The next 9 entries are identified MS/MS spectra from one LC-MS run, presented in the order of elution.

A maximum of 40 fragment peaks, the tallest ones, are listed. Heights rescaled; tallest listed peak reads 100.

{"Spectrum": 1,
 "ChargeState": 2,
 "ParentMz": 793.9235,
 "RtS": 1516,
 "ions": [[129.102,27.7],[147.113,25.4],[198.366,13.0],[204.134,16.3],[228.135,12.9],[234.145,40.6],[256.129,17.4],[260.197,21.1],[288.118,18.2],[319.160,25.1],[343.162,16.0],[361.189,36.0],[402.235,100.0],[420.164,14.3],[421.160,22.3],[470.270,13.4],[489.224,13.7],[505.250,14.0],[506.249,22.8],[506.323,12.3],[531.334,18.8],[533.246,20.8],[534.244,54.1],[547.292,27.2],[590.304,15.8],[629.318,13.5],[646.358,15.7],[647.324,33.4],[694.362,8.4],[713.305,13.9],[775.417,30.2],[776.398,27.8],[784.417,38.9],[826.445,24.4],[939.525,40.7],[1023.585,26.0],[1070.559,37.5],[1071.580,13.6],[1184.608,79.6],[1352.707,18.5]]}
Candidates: {"RPITAESAIMNPASK selected as M+1": "90%"}
Elemental formula: C67H116N20O22S; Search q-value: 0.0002; Taxon: Psylliodes chrysocephalus; Precursor neutral mass: 1585.832 Da (M+1 peak)
Assignments:
y1 +K	147.113
y2 +S	234.145
y4 +PA	402.235
y6 +MN	647.324
b8	826.445
b9 +I	939.525
b9(2+)	470.270
b10 +M	1070.559
b11 +N	1184.608
b13 +PA	1352.707
y1-18	129.102
y6-18	629.318
p-18(2+)	784.417
int(PAS)	256.129
int(AES)	288.118

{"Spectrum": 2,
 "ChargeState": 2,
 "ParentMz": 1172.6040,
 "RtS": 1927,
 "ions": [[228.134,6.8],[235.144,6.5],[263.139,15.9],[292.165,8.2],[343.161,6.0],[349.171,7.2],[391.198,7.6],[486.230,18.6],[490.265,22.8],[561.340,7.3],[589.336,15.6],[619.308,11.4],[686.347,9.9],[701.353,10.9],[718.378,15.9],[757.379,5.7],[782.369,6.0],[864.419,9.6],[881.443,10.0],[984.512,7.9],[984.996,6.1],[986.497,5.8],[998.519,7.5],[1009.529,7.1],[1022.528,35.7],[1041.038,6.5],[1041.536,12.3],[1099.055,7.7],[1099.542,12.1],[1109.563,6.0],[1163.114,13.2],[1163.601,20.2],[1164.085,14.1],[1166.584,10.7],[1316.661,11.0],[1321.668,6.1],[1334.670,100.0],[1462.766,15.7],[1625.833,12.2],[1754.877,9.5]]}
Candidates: {"VYLNVEYKPAGSPPAASLHSDK selected as M+1": "99%"}
Elemental formula: C106H163N27O33; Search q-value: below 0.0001; Taxon: Psylliodes chrysocephalus; Precursor neutral mass: 2343.193 Da (M+1 peak)
Assignments:
y3 +SDK	349.171
y4 +H	486.230
y6 +SL	686.347
y7 +A	757.379
y10 +PPA	1022.528
y11 +S	1109.563
y12 +G	1166.584
y13(2+) +A	619.308
y14 +P	1334.670
y15 +K	1462.766
y16 +Y	1625.833
y17 +E	1754.877
y20(2+) +LNV	1041.038
b2 +VY	263.139
b4 +LN	490.265
b5 +V	589.336
b6 +E	718.378
b7 +Y	881.443
b8 +K	1009.529
b12	1321.668
b20(2+)	1041.536
b21(2+) +D	1099.055
y14-18	1316.661
b6-17	701.353
b7-17	864.419
a2	235.144
a5	561.340
p-18(2+)	1163.114
p-17(2+)	1163.601
int(LN)	228.134
int(YK)	292.165
int(NVE)	343.161
int(YLN)	391.198

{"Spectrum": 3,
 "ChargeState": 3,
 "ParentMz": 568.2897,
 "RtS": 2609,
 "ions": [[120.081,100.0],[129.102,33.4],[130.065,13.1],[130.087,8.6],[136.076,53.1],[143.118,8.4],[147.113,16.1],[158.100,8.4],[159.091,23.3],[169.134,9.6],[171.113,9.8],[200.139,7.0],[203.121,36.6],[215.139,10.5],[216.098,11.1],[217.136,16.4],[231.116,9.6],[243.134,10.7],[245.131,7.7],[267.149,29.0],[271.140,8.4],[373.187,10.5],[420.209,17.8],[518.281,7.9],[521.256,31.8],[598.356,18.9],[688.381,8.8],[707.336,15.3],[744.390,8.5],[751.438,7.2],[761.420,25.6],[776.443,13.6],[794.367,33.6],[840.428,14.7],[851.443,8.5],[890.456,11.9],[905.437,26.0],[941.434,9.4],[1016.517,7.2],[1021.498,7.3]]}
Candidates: {"KLVEQYFSWTGTDK selected as M+1": "99%"}
Elemental formula: C79H116N18O24; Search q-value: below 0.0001; Taxon: Psylliodes chrysocephalus; Precursor neutral mass: 1701.847 Da (M+1 peak)
Assignments:
y1 +K	147.113
y4 +GTD	420.209
y5 +T	521.256
y6 +W	707.336
y7 +S	794.367
y8 +F	941.434
b5	598.356
b6 +Y	761.420
y1-18	129.102
y1-17	130.087
b6-17	744.390
imm. F	120.081
imm. Y	136.076
imm. W	159.091

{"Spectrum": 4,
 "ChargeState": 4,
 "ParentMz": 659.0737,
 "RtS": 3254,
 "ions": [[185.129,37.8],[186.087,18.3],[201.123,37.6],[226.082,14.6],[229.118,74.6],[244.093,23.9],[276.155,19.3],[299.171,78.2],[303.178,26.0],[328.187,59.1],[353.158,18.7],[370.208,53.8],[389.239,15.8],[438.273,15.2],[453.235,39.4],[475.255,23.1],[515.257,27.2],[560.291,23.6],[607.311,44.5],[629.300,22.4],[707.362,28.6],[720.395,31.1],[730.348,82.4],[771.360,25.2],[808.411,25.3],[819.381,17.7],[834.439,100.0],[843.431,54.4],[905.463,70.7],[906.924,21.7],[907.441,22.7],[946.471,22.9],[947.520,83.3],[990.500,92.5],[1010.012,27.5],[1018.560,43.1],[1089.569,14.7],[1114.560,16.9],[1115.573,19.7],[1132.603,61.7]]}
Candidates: {"QDPSWPAVEAHLNGGPAPTFTFHR selected as M+1": "90%"}
Elemental formula: C120H170N34O34; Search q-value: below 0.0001; Taxon: Psylliodes chrysocephalus; Precursor neutral mass: 2632.266 Da (M+1 peak)
Assignments:
y4	560.291
y5 +F	707.362
y6 +T	808.411
y7 +P	905.463
y7(2+)	453.235
y19(2+)	1010.012
b2 +QD	244.093
b2-18	226.082
b15-18(2+)	771.360

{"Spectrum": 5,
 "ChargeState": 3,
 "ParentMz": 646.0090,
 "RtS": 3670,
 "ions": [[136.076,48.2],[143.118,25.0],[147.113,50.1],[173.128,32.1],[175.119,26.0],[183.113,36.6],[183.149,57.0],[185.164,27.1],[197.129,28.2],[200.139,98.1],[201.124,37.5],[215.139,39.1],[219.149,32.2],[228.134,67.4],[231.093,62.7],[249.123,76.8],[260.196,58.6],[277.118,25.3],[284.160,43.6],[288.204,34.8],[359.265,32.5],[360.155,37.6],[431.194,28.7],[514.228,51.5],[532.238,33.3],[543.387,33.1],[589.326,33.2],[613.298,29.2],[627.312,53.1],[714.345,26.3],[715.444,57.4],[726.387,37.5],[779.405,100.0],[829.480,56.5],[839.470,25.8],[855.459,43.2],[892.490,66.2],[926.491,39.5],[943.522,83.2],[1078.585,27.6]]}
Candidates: {"EFTATVTEINNGDALVLK selected as M+1": "90%"}
Elemental formula: C85H139N21O30; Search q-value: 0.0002; Taxon: Psylliodes chrysocephalus; Precursor neutral mass: 1935.005 Da (M+1 peak)
Assignments:
y1 +K	147.113
y2 +L	260.196
y3 +V	359.265
y5 +AL	543.387
y8 +NGD	829.480
y9 +N	943.522
b2 +EF	277.118
y9-17	926.491
b3-18	360.155
b4-18	431.194
b5-18	532.238
a2	249.123

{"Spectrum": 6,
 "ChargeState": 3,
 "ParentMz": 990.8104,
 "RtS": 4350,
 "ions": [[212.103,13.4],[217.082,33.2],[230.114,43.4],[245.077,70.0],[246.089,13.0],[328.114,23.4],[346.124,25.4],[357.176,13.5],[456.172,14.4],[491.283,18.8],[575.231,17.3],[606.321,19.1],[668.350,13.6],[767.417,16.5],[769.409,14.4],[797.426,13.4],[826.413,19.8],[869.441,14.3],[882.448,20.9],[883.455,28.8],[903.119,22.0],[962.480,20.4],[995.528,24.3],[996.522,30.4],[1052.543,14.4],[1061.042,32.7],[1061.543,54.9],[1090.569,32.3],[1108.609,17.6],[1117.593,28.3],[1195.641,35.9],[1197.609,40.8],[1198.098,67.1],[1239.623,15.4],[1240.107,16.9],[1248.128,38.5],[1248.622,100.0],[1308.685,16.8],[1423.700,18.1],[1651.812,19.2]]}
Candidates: {"DETQTC[Carbamidomethyl]LENLIDIDAFKNELDESKK selected as M+2": "99%"}
Elemental formula: C125H202N32O49S; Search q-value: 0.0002; Taxon: Psylliodes chrysocephalus; Precursor neutral mass: 2969.409 Da (M+2 peak)
Assignments:
y4	491.283
y5 +D	606.321
y8 +NEL	962.480
y9 +K	1090.569
y11 +AF	1308.685
y12 +D	1423.700
y14 +DI	1651.812
y14(2+)	826.413
y17(2+) +NLI	996.522
y18(2+) +E	1061.042
y19(2+) +L	1117.593
y20(2+) +C[Carbamidomethyl]	1197.609
y21(2+) +T	1248.128
b2 +DE	245.077
b3 +T	346.124
b5 +QT	575.231
y18-17(2+)	1052.543
y21-17(2+)	1239.623
b3-18	328.114
b4-18	456.172
a2	217.082
int(TQ-18)	212.103
int(TQ)	230.114
int(LEN)	357.176
y18(2+)+i	1061.543
y21(2+)+i	1248.622

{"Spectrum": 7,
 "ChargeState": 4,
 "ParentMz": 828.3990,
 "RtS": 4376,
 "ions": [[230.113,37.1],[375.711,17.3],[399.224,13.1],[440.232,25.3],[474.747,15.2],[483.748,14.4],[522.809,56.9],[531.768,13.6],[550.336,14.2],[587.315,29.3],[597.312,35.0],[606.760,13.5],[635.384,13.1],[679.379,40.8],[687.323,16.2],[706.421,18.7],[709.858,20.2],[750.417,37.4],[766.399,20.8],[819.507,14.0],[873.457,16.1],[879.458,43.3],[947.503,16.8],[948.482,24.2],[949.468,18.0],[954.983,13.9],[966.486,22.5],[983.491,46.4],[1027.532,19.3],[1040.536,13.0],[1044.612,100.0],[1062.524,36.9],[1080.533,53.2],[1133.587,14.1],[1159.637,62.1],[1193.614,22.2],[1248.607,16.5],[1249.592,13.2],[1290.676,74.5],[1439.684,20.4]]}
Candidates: {"GAHFC[Carbamidomethyl]LDEQATLGYDVLGIDWTMKPESVR selected as M+2": "90%"}
Elemental formula: C146H222N38O46S2; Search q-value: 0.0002; Taxon: Psylliodes chrysocephalus; Precursor neutral mass: 3309.567 Da (M+2 peak)
Assignments:
y5	587.315
y8 +TMK	947.503
y9 +W	1133.587
y10 +D	1248.607
y12(2+) +GI	709.858
y13(2+) +L	766.399
y15(2+) +DV	873.457
y16(2+) +Y	954.983
y17(2+) +G	983.491
y25-18(2+)	1439.684
b11-18(2+)	606.760
int(LGID)	399.224

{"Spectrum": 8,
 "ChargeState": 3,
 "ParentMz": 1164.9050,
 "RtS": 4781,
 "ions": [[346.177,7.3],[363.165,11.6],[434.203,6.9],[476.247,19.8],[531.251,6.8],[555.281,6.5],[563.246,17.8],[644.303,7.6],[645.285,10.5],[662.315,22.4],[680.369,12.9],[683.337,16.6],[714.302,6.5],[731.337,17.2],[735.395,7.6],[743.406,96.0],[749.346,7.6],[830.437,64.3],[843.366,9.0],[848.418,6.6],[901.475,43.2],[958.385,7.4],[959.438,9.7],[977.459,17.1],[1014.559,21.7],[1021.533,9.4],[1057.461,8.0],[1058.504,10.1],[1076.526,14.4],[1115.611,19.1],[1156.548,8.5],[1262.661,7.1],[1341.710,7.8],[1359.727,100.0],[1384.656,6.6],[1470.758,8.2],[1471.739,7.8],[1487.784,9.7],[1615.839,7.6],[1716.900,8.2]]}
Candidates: {"TNFAEVSVEVVDC[Carbamidomethyl]PDLTQQPFTLASPGLGGNTK selected as M+1": "99%"}
Elemental formula: C152H239N39O53S; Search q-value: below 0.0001; Taxon: Psylliodes chrysocephalus; Precursor neutral mass: 3491.693 Da (M+1 peak)
Assignments:
y5	476.247
y8 +PGL	743.406
y9 +S	830.437
y10 +A	901.475
y11 +L	1014.559
y12 +T	1115.611
y14 +PF	1359.727
y14(2+)	680.369
y15 +Q	1487.784
y16 +Q	1615.839
y17 +T	1716.900
y20(2+) +PDL	1021.533
b3 +TNF	363.165
b4 +A	434.203
b5 +E	563.246
b6 +V	662.315
b7 +S	749.346
b8 +V	848.418
b9 +E	977.459
b10 +V	1076.526
y14-18	1341.710
y15-17	1470.758
y15-18(2+)	735.395
b6-18	644.303
b6-17	645.285
b7-18	731.337
int(PFT)	346.177
int(PDLTQ)	555.281
int(PDLTQQ)	683.337

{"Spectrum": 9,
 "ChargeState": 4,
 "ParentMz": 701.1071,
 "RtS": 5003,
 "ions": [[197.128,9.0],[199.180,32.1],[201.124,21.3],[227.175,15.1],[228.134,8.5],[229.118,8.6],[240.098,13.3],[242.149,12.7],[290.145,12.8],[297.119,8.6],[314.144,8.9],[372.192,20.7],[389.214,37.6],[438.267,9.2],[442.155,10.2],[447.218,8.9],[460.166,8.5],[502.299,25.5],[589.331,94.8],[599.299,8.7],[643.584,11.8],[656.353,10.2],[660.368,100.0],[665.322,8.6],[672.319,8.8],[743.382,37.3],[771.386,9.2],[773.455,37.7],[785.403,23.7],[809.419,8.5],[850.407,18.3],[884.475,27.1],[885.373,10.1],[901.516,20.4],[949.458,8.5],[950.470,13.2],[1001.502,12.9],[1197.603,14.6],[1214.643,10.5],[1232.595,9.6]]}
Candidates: {"ILGATAEEVGQQIEQDSEQLASIVDR selected as M+2": "98%"}
Elemental formula: C117H195N33O46; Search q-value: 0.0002; Taxon: Psylliodes chrysocephalus; Precursor neutral mass: 2800.399 Da (M+2 peak)
Assignments:
y2 +DR	290.145
y3 +V	389.214
y4 +I	502.299
y5 +S	589.331
y6 +A	660.368
y7 +L	773.455
y8 +Q	901.516
y11 +DSE	1232.595
b2 +IL	227.175
b7	656.353
b8 +E	785.403
b9 +V	884.475
b12 +GQQ	1197.603
y3-17	372.192
y12-17(2+)	672.319
y17-18(2+)	949.458
b5-18	438.267
a2	199.180
int(SI)	201.124
int(EV)	229.118
int(QI)	242.149
int(GQQ)	314.144
int(EQDS)	460.166

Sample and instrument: Taxonomy: Psylliodes chrysocephalus. Conditions of this sample: material: whole body, adult females (pool of 4). The peptides come from proteins digested with trypsin. The measurements used Q Exactive as the mass spectrometer and HCD for fragmentation.